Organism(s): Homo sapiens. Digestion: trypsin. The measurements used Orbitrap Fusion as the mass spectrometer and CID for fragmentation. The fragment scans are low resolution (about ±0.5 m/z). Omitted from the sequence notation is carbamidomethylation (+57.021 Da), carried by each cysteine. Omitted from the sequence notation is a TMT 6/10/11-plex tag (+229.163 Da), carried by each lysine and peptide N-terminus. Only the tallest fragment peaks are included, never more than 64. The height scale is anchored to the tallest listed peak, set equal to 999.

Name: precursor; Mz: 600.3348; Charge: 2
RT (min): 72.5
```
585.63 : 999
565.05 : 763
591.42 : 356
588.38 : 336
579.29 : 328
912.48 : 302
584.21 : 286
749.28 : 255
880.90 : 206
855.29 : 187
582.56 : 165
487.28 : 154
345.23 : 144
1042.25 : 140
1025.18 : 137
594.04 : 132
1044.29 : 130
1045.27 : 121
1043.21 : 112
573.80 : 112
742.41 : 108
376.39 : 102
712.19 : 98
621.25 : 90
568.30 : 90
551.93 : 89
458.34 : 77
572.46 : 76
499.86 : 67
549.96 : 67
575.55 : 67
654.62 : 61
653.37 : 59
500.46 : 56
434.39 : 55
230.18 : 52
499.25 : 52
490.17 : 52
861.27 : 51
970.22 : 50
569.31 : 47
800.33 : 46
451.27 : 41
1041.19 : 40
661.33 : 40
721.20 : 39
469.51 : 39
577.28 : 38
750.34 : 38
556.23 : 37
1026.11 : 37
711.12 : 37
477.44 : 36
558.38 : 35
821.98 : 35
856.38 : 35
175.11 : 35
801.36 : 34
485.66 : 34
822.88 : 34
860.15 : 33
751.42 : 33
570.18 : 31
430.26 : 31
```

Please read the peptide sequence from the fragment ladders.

Precursor neutral mass is 1198.655 Da (m/z 600.3348, charge state 2+).

The y series is read from the C-terminus and starts from water plus a proton (19.018):
y1 175.11: +156.09 = R
y3 451.27: +276.16 = perhaps E + F, or E + M(+15.99), or L/I + Y (order unknown)
y4 579.29: +128.02 = Q
y5 742.41: +163.12 = Y
y6 855.29: +112.88 = L/I
Whole peptide (MH+) minus the last y ion: 344.37 = D with the terminal +229.16

b ions in order from the N-terminus, measured from a proton (1.007):
b1 345.23: +344.22 = D with the terminal +229.16
b2 458.34: +113.11 = L/I
b3 621.25: +162.91 = Y
b4 749.28: +128.03 = Q
b5 912.48: +163.20 = Y
The whole peptide (MH+ - H2O) lies 269.17 above the last b ion, matching perhaps L/I + R (order unknown)

b 912.48 plus y 175.11 differs from the neutral mass plus two protons by 113.08 = L/I

Peptide matched to the spectrum: DIYQYLR, computed mass 1198.655 Da. The masses do not tell L from I, so that choice is not read from the ladders.

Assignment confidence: high, 99%
Annotation:
y1: 175.11
b1: 345.23
a2: 430.26
y3: 451.27
b2: 458.34
y4: 579.29
precursor-H2O^2: 591.42
b3: 621.25
y5: 742.41
b4: 749.28
b4 iso1: 750.34
y6: 855.29
y6 iso1: 856.38
b5: 912.48